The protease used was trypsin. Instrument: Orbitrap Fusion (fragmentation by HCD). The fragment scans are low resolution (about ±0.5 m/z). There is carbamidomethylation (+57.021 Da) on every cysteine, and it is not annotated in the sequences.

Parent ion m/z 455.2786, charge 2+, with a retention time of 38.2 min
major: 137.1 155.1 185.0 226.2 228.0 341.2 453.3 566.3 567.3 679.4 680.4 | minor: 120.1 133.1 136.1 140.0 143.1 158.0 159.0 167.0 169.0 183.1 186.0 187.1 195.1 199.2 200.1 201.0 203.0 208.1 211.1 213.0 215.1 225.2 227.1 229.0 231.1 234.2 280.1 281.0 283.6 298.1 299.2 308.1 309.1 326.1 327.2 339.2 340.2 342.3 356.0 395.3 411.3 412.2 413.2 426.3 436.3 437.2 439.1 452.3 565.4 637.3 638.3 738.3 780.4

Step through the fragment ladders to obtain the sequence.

The precursor has m/z 455.2786 and charge 2+, which gives a neutral mass of 908.543 Da.

y ladder as read from the C-terminus, with water plus a proton (19.018) as the base:
y? 155.1: +136.1 = a gap that this step does not resolve
y? 226.2: +71.1 = A
y? 339.2: +113.0 = L/I
y? 453.3: +114.1 = N
y? 566.3: +113.0 = L/I
y? 679.4: +113.1 = L/I
y? 780.4: +101.0 = T
Going from the last y ion to the whole peptide (MH+): 129.1 = E

These singly charged ions give only part of the sequence: ETLLNLA[gap 136.1]. Leu and Ile weigh the same, so both are written L.

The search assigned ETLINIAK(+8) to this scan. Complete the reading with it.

K(+8) weighs 136.109, for the gap of 136.1.
Total: 908.542 Da calculated, 908.543 Da from the precursor.

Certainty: 99%
Peaks accounted for:
- 137.1: y1-H2O
- 155.1: y1
- 203.0: a2
- 208.1: y2-H2O
- 213.0: b2-H2O
- 226.2: y2
- 231.1: b2
- 326.1: b3-H2O
- 339.2: y3
- 436.3: y4-NH3
- 437.2: y4-NH3 13C
- 439.1: b4-H2O
- 453.3: y4
- 566.3: y5
- 567.3: y5 13C
- 679.4: y6
- 738.3: b7-NH3
- 780.4: y7